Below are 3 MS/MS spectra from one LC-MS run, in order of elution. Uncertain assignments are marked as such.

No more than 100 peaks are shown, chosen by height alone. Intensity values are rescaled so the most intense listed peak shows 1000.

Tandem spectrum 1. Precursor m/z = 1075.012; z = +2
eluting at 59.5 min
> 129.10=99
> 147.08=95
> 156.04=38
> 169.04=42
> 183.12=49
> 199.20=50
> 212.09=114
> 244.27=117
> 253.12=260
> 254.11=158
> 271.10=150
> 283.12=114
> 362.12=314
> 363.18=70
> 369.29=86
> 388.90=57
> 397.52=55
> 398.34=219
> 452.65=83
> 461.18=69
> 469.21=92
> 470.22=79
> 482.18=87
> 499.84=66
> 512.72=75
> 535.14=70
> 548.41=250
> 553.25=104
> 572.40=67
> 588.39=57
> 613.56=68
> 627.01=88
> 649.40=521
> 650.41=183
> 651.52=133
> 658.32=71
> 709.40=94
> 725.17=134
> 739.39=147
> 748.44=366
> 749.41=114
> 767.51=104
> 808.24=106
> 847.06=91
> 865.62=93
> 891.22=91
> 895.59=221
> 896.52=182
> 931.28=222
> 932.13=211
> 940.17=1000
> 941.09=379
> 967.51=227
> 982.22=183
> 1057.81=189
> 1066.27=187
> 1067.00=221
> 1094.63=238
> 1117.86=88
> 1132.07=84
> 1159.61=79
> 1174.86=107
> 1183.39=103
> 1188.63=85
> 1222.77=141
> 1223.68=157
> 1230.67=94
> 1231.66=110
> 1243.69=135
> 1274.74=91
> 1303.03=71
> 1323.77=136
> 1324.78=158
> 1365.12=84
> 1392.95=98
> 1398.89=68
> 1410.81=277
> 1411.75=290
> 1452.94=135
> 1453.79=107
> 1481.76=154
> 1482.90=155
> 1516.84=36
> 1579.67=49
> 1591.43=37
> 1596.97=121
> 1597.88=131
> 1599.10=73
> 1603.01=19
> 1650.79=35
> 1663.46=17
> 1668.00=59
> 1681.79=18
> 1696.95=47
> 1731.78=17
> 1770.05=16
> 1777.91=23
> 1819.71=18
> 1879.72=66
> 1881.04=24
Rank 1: [Acetyl]-NNPNADASTQQAFVTSVTNK
Reliability: more likely than not
Precursor neutral mass: 2148.009 Da
Annotation: 147.08 (y1 +K), 362.12 (y3 +TN), 461.18 (y4 +V), 548.41 (y5 +S), 649.40 (y6 +T), 748.44 (y7 +V), 895.59 (y8 +F), 1094.63 (y10 +QA), 1222.77 (y11 +Q), 1323.77 (y12 +T), 1410.81 (y13 +S), 1481.76 (y14 +A), 1596.97 (y15 +D), 1668.00 (y16 +A), 940.17 (y18²⁺ +PN), 271.10 (b2 +[Acetyl]-NN), 482.18 (b4 +PN), 553.25 (b5 +A), 739.39 (b7 +DA), 1183.39 (b11), 1579.67 (y15-NH3), 1650.79 (y16-NH3), 253.12 (b2-H2O), 535.14 (b5-H2O), 808.24 (b8-H2O), 129.10 (a1 or y1-H2O), 1066.27 (precursor-H2O²⁺), 363.18 (y3 M+1), 749.41 (y7 M+1), 1411.75 (y13 M+1), 1597.88 (y15 M+1)

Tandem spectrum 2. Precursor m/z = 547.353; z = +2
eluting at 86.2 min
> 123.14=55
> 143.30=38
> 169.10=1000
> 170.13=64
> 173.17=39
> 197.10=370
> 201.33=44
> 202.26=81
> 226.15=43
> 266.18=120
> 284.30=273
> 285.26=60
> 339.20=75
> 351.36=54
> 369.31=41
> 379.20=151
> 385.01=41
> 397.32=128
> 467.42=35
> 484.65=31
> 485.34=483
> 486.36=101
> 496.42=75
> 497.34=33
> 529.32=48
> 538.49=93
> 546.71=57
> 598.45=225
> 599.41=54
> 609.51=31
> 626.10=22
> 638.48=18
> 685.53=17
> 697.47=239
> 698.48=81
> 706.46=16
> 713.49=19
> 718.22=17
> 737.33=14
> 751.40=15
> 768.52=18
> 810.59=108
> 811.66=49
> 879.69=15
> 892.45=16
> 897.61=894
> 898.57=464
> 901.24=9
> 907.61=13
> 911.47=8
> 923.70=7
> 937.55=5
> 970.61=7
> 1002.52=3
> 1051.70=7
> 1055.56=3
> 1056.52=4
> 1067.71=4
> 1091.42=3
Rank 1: [Delta:H(2)C(2)]-AVSLVLPQLK
Reliability: highly likely
Modified residues: an acetaldehyde adduct on the N-terminus | Precursor neutral mass: 1092.691 Da
Annotation: 485.34 (y4), 598.45 (y5 +L), 697.47 (y6 +V), 810.59 (y7 +L), 897.61 (y8 +S), 197.10 (b2 +[Delta:H(2)C(2)]-AV), 284.30 (b3 +S), 397.32 (b4 +L), 496.42 (b5 +V), 609.51 (b6 +L), 706.46 (b7 +P), 467.42 (y4-H2O), 266.18 (b3-H2O), 379.20 (b4-H2O), 169.10 (a2), 369.31 (a4), 538.49 (precursor-H2O²⁺), 486.36 (y4 M+1), 497.34 (b5 M+1), 599.41 (y5 M+1), 698.48 (y6 M+1), 811.66 (y7 M+1), 898.57 (y8 M+1)

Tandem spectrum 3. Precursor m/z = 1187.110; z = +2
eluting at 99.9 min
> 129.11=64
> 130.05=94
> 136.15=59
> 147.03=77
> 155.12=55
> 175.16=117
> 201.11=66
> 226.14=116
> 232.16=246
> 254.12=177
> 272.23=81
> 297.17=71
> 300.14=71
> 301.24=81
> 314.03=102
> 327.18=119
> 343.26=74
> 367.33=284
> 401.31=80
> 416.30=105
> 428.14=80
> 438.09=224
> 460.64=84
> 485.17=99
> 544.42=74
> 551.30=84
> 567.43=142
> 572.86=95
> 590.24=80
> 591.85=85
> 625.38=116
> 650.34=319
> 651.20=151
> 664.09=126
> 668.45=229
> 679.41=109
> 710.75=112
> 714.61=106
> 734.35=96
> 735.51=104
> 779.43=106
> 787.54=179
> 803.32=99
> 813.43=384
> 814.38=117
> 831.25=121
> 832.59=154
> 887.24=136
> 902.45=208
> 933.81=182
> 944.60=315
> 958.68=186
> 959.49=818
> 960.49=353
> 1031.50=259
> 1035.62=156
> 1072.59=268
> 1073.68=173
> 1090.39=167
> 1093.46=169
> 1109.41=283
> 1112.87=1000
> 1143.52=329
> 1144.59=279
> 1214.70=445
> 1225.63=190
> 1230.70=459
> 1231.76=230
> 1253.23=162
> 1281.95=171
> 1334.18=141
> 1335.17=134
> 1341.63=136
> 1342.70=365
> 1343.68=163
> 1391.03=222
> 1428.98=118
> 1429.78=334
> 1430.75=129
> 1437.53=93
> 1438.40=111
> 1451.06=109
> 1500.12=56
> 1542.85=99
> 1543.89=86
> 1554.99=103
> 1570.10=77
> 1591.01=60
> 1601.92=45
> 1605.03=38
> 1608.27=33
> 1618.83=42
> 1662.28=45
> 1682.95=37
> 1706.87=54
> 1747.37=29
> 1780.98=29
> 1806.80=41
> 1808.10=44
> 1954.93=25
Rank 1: [Delta:H(2)C(2)]-VQLAETYLSQAALGDANADAIGR
Reliability: highly likely
Modified residues: an acetaldehyde adduct on the N-terminus | Precursor neutral mass: 2372.205 Da
Annotation: 175.16 (y1 +R), 232.16 (y2 +G), 416.30 (y4 +AI), 787.54 (y8), 902.45 (y9 +D), 959.49 (y10 +G), 1072.59 (y11 +L), 1143.52 (y12 +A), 1214.70 (y13 +A), 1342.70 (y14 +Q), 1429.78 (y15 +S), 1542.85 (y16 +L), 1806.80 (y18 +TY), 254.12 (b2 +[Delta:H(2)C(2)]-VQ), 367.33 (b3 +L), 567.43 (b5 +AE), 668.45 (b6 +T), 944.60 (b8 +YL), 1031.50 (b9 +S), 1230.70 (b11 +QA), 327.18 (y3-H2O), 650.34 (b6-H2O), 813.43 (b7-H2O), 226.14 (a2), 136.15 (imm Y), 651.20 (b6-H2O M+1), 960.49 (y10 M+1), 1073.68 (y11 M+1), 1144.59 (y12 M+1), 1231.76 (b11 M+1), 1343.68 (y14 M+1), 1430.75 (y15 M+1), 1543.89 (y16 M+1)

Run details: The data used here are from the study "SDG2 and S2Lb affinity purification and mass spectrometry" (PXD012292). The sample material stems from Arabidopsis thaliana. Affinity purification-mass spectrometry was used to identify proteins interacting with the Arabidopsis histone H3K4 methyltransferase SDG2 and the COMPASS-like subunit S2Lb. Immunoprecipitates from myc-SDG2 and S2Lb-GFP expressing seedlings were compared with wild-type seedling controls across biological replicates. Experimental condition: material: seedlings; time: 10 days old. The digesting enzyme was trypsin. Note that the instrument was Orbitrap Fusion. Fragment masses are of low resolution, good to about 0.5 m/z.